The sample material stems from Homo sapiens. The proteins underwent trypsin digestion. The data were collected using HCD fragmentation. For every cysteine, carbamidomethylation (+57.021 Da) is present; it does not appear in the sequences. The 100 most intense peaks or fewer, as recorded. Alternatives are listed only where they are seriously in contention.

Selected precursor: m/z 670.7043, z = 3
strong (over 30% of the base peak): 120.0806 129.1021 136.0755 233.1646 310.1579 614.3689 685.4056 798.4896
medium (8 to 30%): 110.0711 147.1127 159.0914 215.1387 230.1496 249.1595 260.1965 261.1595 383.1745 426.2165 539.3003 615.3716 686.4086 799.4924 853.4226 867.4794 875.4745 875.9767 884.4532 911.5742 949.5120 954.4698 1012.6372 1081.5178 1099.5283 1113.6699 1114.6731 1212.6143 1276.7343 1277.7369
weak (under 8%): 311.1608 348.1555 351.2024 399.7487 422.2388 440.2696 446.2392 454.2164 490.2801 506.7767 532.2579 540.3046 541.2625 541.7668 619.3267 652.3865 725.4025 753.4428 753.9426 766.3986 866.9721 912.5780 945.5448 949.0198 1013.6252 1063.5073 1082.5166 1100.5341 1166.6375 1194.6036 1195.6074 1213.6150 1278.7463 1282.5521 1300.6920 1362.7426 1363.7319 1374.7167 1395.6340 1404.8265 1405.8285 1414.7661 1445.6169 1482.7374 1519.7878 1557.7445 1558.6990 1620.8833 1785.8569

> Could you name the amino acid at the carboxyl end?
Lysine, symbol K.

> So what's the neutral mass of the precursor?
Mass (neutral) 2009.091 Da, computed as (m/z − 1.00728) × 3.

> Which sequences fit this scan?
LFEDTKYTTLIAK(+226.08)LK
Posterior probability: 0.90

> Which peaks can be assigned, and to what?
120.0806 = immonium F, 685.4056 = y4, 129.1021 = y1-H2O, 233.1646 = a2, 798.4896 = y5, 136.0755 = immonium Y, 614.3689 = y3, 686.4086 = y4 isotope, 261.1595 = b2, 539.3003 = internal IAK(+226.08), 799.4924 = y5 isotope, 1113.6699 = y8, 1276.7343 = y9, 215.1387 = internal TL, 147.1127 = y1, 911.5742 = y6, 260.1965 = y2, 1277.7369 = y9 isotope, 875.4745 = y13^2, 875.9767 = y13^2 isotope, 1114.6731 = y8 isotope, 426.2165 = internal AK(+226.08), 1099.5283 = b9, 1081.5178 = b9-H2O, 230.1496 = internal TK, 615.3716 = y3 isotope, 1212.6143 = b10, 1100.5341 = b9 isotope, 1082.5166 = b9-H2O isotope, 912.5780 = y6 isotope, 753.4428 = y11^2, 1213.6150 = b10 isotope, 540.3046 = internal IAK(+226.08) isotope, 652.3865 = internal LIAK(+226.08), 1194.6036 = b10-H2O, 753.9426 = y11^2 isotope, 399.7487 = y5^2, 1278.7463 = y9 2nd isotope, 1195.6074 = b10-H2O isotope, 541.2625 = b9-H2O^2, 541.7668 = b9-H2O^2 isotope, 1404.8265 = y10, 1405.8285 = y10 isotope